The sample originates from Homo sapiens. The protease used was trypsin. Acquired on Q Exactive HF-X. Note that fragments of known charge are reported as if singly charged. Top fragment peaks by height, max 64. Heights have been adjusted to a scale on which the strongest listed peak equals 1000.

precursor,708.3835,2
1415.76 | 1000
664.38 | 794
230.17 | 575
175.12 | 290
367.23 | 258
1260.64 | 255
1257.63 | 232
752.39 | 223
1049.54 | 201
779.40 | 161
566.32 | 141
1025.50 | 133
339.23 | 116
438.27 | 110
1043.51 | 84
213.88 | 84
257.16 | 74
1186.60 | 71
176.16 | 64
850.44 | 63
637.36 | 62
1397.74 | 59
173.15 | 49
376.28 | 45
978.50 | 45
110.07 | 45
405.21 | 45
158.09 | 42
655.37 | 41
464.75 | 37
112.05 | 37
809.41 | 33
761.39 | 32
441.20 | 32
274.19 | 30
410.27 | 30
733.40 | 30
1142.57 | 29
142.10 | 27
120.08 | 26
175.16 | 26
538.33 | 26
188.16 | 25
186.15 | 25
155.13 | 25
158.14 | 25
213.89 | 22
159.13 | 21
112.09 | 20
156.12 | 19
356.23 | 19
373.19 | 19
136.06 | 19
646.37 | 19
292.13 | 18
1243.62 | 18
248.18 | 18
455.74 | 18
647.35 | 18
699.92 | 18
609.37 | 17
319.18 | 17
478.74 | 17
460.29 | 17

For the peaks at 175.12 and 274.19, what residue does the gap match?
Observed 99.07, residue mass 99.07, matched to valine (V).

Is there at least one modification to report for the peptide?
Yes. The peptide carries the following: a TMT 6/10/11-plex tag on the N-terminus and deamidation on N5.

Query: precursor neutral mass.
By the relation M = (m/z − 1.00728) × 2, M is 1414.752 Da.

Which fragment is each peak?
175.12: y1 +R | 274.19: y2 +V | 460.29: y4 +SV | 664.38: y6 +GF | 779.40: y7 +N[Deamidated] | 850.44: y8 +A | 978.50: y9 +Q | 1049.54: y10 +A | 367.23: b1 +[TMT6plex]-H | 438.27: b2 +A | 566.32: b3 +Q | 637.36: b4 +A | 752.39: b5 +N[Deamidated] | 809.41: b6 +G | 405.21: b6(2+) | 478.74: b7(2+) +F | 1043.51: b8 +S | 1142.57: b9 +V | 158.09: y1-NH3 | 257.16: y2-NH3 | 356.23: y3-NH3 | 646.37: y6-H2O | 647.35: y6-NH3 | 761.39: y7-H2O | 1025.50: b8-H2O | 339.23: a1 | 410.27: a2 | 538.33: a3 | 609.37: a4 | 1415.76: p | 292.13: int. GFS | 110.07: imm(H) | 112.09: imm(R-NH3) | 120.08: imm(F) | 230.17: intact tag

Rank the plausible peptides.
[TMT6plex]-HAQAN[Deamidated]GFSVVR, 0.99

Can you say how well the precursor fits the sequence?
That is an error of +0.3 ppm, since the calculated m/z is 708.3833.